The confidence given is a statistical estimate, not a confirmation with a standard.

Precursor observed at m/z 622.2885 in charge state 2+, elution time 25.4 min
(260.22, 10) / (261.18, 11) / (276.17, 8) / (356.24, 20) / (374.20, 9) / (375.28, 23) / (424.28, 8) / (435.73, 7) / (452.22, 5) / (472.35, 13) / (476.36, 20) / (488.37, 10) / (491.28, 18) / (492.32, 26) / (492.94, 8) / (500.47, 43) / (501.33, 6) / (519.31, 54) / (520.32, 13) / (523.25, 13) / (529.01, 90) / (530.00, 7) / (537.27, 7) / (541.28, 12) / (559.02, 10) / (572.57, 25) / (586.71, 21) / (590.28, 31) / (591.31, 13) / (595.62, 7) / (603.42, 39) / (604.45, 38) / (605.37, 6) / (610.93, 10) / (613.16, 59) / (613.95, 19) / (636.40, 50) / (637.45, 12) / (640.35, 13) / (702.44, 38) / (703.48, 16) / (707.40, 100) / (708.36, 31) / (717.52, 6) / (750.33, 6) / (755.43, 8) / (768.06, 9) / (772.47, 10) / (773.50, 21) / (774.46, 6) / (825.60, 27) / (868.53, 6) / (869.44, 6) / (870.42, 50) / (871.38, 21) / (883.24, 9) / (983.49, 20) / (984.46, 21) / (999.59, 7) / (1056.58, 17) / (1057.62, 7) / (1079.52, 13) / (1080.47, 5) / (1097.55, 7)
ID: QDMTVYMDLK, confident, 98%
Precursor error: +0.0 ppm | Intensity explained: 14% | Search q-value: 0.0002 | Neutral mass: 1242.562 Da | Residues the ladder does not order: Q1-T4, V5-D8, L9-K10
Marked peaks:
y2	260.22
y3 or b3	375.28
b4	476.36
y4-H2O	488.37
prec-H2O^2+	613.16
y6-H2O	750.33
y8-NH3	983.49
b8	984.46
b9-H2O	1079.52

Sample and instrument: Sampled organism(s): Eubacterium limosum. The sample: strain: ATCC 8486; material: cells; medium: defined medium with 50 mM proline betaine; treatment: growth substrate proline betaine. Enzyme used for proteolysis: trypsin. Acquisition instrument: Orbitrap Fusion. Expect fragment mass errors of up to 0.5 m/z.